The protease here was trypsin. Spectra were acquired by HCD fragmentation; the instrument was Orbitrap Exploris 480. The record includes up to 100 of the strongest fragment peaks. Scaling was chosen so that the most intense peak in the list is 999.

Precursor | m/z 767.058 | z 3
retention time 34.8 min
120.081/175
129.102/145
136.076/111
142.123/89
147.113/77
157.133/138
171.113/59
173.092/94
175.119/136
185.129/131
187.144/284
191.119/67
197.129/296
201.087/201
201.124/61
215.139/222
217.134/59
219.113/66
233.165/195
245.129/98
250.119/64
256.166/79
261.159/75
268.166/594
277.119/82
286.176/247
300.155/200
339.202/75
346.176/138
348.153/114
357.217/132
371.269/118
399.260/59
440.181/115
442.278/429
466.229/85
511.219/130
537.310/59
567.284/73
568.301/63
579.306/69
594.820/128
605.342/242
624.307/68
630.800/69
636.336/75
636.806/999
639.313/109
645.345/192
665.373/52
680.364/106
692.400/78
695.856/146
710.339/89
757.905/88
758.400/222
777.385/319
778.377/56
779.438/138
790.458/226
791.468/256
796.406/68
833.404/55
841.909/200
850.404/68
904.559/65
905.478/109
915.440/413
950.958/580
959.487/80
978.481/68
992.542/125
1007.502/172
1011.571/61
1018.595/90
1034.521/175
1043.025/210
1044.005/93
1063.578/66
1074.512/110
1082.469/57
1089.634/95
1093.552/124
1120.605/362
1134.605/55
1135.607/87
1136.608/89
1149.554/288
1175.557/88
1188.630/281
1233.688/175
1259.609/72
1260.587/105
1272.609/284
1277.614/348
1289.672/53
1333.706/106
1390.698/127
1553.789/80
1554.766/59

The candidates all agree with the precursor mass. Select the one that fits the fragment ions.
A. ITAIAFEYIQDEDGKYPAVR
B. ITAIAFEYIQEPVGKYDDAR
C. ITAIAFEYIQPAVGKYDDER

A, i.e. ITAIAFEYIQDEDGKYPAVR.

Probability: 99%
Assignments: [(120.081, "Imm-F"), (136.076, "Imm-Y"), (157.133, "int(AI-CO)"), (171.113, "int(AV)"), (173.092, "int(TA)"), (175.119, "y1"), (185.129, "int(AI)"), (187.144, "a2"), (191.119, "int(AF-CO)"), (197.129, "b2-H2O"), (215.139, "b2"), (219.113, "int(AF)"), (256.166, "int(AIA)"), (268.166, "b3-H2O"), (277.119, "int(FE)"), (286.176, "b3"), (348.153, "int(AFE)"), (357.217, "int(TAIA)"), (371.269, "a4"), (399.260, "b4"), (440.181, "int(FEY)"), (442.278, "y4"), (511.219, "int(AFEY)"), (605.342, "y5"), (630.800, "y11-NH3++"), (639.313, "y11++"), (695.856, "y12++"), (777.385, "y13++"), (790.458, "y7"), (841.909, "y14++"), (905.478, "y8"), (915.440, "y15++"), (950.958, "y16++"), (1007.502, "y17++"), (1034.521, "y9"), (1043.025, "y18++"), (1093.552, "y19++"), (1149.554, "y10"), (1259.609, "y11-H2O"), (1260.587, "y11-NH3"), (1277.614, "y11"), (1390.698, "y12")]